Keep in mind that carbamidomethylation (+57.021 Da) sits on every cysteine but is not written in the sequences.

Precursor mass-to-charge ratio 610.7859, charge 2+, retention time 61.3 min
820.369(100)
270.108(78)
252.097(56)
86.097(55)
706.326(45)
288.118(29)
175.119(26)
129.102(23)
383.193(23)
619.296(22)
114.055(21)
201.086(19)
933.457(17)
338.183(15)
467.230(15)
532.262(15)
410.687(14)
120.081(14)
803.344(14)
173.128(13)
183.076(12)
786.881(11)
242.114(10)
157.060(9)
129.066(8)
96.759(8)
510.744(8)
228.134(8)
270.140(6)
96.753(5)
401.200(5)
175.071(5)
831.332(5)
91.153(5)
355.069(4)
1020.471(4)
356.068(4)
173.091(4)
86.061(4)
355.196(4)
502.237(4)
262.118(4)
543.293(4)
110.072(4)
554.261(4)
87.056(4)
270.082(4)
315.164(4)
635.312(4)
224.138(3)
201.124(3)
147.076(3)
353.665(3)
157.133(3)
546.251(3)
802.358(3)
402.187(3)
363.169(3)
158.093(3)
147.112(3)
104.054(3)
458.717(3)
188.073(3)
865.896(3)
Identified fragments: 86.06 is a(1), 86.10 is L/I immonium, 87.06 is N immonium, 110.07 is H immonium, 114.06 is b(1), 147.08 is int. SS-CO, 157.06 is int. SS-H2O, 158.09 is y(1)-NH3, 173.09 is a(2), 173.13 is int. SI-CO, 175.07 is int. SS, 175.12 is y(1), 183.08 is b(2)-H2O, 201.09 is b(2), 201.12 is int. SI, 228.13 is int. IN, 270.11 is b(3)-H2O, 288.12 is b(3), 315.16 is int. SIN, 338.18 is y(2), 353.67 is y(6)^2+, 383.19 is b(4)-H2O, 401.20 is b(4), 410.69 is y(7)^2+, 458.72 is y(8)-NH3^2+, 467.23 is y(8)^2+, 502.24 is y(9)-NH3^2+, 510.74 is y(9)^2+, 532.26 is y(4), 554.26 is y(10)^2+, 619.30 is y(5), 706.33 is y(6), 802.36 is y(7)-H2O, 803.34 is y(7)-NH3, 820.37 is y(7), 933.46 is y(8), 1020.47 is y(9)
Putative peptide: (+42.01)-ASSINSSGHYR
How sure: secure
PTMs: acetylation on the N-terminus | Matched intensity: 75% | Source protein: RRM domain-containing protein (TRIADDRAFT_56865, B3RWT0) | Protein positions: 2-12 | Order not shown by the fragments: G8-H9

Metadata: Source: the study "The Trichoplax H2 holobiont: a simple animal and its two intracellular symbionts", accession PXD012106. Organism: Trichoplax sp. H2. Sample details: material: whole animals. Protease for the digest: trypsin. Recorded with HCD fragmentation (instrument: Q Exactive).